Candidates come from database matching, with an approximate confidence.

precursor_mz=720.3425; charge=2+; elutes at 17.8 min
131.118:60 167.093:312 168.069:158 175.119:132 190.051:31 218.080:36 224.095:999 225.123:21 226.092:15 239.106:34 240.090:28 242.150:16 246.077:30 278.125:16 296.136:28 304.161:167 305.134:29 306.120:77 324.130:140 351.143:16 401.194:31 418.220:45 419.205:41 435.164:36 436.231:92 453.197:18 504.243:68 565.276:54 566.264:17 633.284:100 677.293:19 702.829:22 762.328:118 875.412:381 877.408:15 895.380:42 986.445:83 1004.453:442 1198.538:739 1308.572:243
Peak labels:
- y1, 175.119
- y2, 304.161
- y4, 504.243
- y5, 633.284
- y6, 762.328
- y7, 875.412
- y8, 1004.453
- y9, 1198.538
- b2, 242.150
- b3, 436.231
- b4, 565.276
- y8-H2O, 986.445
- y10-H2O, 1308.572
- b2-NH3, 225.123
- b3-H2O, 418.220
- b3-NH3, 419.205
- internal H[+57.0215]E-CO, 296.136
- internal H[+57.0215]E-H2O, 306.120
- internal H[+57.0215]E, 324.130
Putative IDs:
#1 IQH[+57.0215]ELEEAEER, 45%
#2 LQH[+57.0215]ELEEAEER, 45%
Observed mass: 1438.670 Da

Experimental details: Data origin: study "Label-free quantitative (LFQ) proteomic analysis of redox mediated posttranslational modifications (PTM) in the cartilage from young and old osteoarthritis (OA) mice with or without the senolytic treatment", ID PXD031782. The origin of the sample is Mus musculus. Sample conditions: strain: C57BL/6; material: knee joint cartilage; health: osteoarthritis (anterior cruciate ligament transection). Digest: trypsin. MS used: Q Exactive HF.